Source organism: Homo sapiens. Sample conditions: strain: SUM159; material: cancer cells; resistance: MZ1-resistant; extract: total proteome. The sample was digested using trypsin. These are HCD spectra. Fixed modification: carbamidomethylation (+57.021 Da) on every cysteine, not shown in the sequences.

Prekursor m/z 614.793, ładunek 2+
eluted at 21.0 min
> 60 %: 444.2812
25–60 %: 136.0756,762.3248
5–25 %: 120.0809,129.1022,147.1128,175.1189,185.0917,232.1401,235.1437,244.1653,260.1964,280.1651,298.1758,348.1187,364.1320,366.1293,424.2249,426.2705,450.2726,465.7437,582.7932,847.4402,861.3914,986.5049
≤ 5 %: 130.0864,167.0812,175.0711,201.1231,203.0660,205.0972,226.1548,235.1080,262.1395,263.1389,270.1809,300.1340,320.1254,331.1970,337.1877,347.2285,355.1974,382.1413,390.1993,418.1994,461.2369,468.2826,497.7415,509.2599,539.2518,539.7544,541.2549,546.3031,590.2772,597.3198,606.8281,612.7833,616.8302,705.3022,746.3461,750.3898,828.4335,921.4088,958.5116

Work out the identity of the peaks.
F immonium = 120.0809; y(1) = 175.1189; y(2) = 232.1401; b(2) = 235.1080; b(3)-H2O = 364.1320; b(3) = 382.1413; y(4) = 418.1994; y(8)^2 = 424.2249; y(9)-CH4SO^2 = 465.7437; y(9)^2 = 497.7415; y(10)-CH4SO^2 = 509.2599; y(10)^2 = 541.2549; y(5) = 546.3031; precursor-CH4SO^2 = 582.7932; y(7) = 750.3898; y(8) = 847.4402

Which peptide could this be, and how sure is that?
1. FSM(+15.99)PGFKGEGR (confident)

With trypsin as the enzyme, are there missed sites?
1 left uncut: after K7.